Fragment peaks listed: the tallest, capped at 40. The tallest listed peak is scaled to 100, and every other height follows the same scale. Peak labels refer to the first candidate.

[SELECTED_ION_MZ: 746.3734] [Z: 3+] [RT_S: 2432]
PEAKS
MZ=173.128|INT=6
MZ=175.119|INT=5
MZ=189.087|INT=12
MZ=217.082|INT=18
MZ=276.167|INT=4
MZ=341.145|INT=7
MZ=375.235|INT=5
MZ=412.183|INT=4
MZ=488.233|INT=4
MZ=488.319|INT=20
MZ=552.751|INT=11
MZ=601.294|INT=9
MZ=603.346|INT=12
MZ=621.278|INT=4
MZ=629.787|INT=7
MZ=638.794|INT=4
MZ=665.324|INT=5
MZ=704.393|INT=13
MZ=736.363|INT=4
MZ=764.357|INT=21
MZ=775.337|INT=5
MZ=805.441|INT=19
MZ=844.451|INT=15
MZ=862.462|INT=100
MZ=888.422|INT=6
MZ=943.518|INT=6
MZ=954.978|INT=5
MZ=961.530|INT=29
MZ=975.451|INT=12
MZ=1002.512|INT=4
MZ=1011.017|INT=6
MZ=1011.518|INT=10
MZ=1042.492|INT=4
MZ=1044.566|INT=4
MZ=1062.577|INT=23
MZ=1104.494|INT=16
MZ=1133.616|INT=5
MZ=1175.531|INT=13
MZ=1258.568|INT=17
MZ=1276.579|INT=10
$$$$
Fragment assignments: 175.119 [y1 +R], 276.167 [y2 +T], 375.235 [y3 +V], 488.319 [y4 +I], 603.346 [y5 +D], 704.393 [y6 +T], 805.441 [y7 +T], 862.462 [y8 +G], 961.530 [y9 +V], 1062.577 [y10 +T], 1133.616 [y11 +A], 1011.017 [y18++], 217.082 [b2 +SE], 601.294 [b5 +IDR], 764.357 [b6 +Y], 975.451 [b8 +PN], 488.233 [b8++], 1104.494 [b9 +E], 552.751 [b9++], 1175.531 [b10 +A], 1276.579 [b11 +T], 638.794 [b11++], 844.451 [y8-H2O], 943.518 [y9-H2O], 1044.566 [y10-H2O], 1002.512 [y18-NH3++], 1258.568 [b11-H2O], 629.787 [b11-H2O++], 189.087 [a2], 736.363 [a6], 341.145 [int(PNE)], 412.183 [int(PNEA)], 1011.518 [y18++ 13C]
Leading candidate: SEIDRYPNEATVGTTDIVTR
Estimated probability: 99%
Chemical formula: C94H153N27O36
Precursor mass error: +0.5 ppm
Intensity explained: 92%
Backbone bonds with an ion: 15 of 19
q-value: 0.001
Order not shown by the fragments: S1-E2, I3-R5, P7-N8

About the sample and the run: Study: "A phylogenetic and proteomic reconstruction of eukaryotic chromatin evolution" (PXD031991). Recorded for this sample: organism: Acanthamoeba castellanii; extract: acid-extracted histones. The digestion used trypsin. The measurements used Orbitrap Fusion Lumos as the mass spectrometer and HCD for fragmentation.